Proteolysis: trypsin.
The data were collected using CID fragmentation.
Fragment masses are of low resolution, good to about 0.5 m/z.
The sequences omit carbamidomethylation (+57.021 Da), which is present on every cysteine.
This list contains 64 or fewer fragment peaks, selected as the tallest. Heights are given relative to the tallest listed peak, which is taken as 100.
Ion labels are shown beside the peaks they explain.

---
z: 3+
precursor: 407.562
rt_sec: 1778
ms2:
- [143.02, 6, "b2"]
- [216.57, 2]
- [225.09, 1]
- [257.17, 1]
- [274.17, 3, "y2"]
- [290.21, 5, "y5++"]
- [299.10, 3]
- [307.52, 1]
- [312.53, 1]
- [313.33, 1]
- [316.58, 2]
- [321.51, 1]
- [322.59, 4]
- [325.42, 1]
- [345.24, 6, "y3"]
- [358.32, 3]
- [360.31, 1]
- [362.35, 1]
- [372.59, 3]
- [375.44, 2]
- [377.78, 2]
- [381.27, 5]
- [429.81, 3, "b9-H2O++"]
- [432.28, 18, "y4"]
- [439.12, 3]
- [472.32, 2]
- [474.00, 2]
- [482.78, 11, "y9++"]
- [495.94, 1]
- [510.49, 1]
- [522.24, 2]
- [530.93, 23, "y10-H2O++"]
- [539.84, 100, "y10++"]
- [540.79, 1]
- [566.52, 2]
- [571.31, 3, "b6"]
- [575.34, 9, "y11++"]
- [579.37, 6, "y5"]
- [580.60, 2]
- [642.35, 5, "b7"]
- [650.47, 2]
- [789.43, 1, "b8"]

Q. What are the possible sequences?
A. AANSKVAFSAVR
Conf.: very strong, 99%

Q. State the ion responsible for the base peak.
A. The ion at m/z 539.84 is y10++, corresponding to the last 10 residues (NSKVAFSAVR), charge 2+.

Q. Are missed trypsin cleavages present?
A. It contains 1, located after K5.